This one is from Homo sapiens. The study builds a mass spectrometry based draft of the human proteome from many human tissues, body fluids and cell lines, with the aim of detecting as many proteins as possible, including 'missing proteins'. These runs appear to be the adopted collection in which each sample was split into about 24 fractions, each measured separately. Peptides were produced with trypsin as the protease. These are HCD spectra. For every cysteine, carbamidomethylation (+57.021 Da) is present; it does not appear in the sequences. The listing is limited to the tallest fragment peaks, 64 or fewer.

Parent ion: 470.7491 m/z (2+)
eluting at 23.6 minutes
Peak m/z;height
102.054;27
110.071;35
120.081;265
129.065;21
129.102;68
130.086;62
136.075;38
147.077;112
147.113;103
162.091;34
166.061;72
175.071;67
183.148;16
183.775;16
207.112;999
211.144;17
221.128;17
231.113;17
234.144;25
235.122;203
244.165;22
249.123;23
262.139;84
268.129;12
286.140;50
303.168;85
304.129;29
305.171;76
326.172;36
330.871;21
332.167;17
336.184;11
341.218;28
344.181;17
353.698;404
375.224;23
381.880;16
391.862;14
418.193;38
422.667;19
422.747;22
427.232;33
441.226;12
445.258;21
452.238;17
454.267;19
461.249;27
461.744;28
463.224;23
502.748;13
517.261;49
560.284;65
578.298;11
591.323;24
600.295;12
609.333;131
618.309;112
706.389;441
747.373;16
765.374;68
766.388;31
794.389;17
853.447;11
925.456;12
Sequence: SFPHPIDK - high, 99%
Modifications: none; Mass error: +2.4 ppm; Bonds covered: 6 of 7; Protein match: Son of sevenless homolog 1 (SOS1, Q07889); Species: Homo sapiens; Neutral mass: 939.484 Da; Order taken from the database: H4-P5
Peak annotations: 207.112 (a2+) | 706.389 (y6+) | 353.698 (y6++) | 120.081 (imm(F)) | 609.333 (y5+) | 147.113 (y1+) | 262.139 (y2+) | 305.171 (y5++) | 129.102 (y1-H2O+) | 560.284 (internal PHPID) | 130.086 (y1-NH3+) | 326.172 (internal PID) | 110.071 (imm(H)) | 427.232 (y7++) | 766.388 (a7+) | 461.744 (precursor-H2O++) | 591.323 (y5-H2O+) | 375.224 (y3+) | 445.258 (internal PHPI) | 454.267 (y4-H2O+) | 794.389 (b7+) | 211.144 (internal PI) | 183.148 (internal PI-CO)